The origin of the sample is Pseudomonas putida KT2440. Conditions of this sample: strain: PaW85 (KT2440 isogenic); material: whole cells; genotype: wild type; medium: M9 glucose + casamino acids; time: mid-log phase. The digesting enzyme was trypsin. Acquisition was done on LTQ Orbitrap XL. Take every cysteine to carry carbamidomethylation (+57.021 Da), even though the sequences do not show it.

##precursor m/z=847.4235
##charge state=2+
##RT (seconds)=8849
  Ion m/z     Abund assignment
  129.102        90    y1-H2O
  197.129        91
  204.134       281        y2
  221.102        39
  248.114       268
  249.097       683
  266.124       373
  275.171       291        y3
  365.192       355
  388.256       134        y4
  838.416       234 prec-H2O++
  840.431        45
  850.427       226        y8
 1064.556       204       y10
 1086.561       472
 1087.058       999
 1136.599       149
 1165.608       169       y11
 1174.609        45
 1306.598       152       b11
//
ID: YLDHTTIAFEDIAGK
P(correct): 90%
Also possible: none in contention
Mods: none
Formula: C77H116N18O25
Precursor mass error: -2.0 ppm
Share of listed intensity explained: 34%
Cleavages seen: 6 of 14
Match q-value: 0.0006
Protein match: DNA polymerase I (polA, Q88RK6)
Position in protein: 451-465
Organism: Pseudomonas putida
Measured neutral mass: 1692.832 Da
Order not shown by the fragments: Y1-H4, T6-I7, A8-D11, G14-K15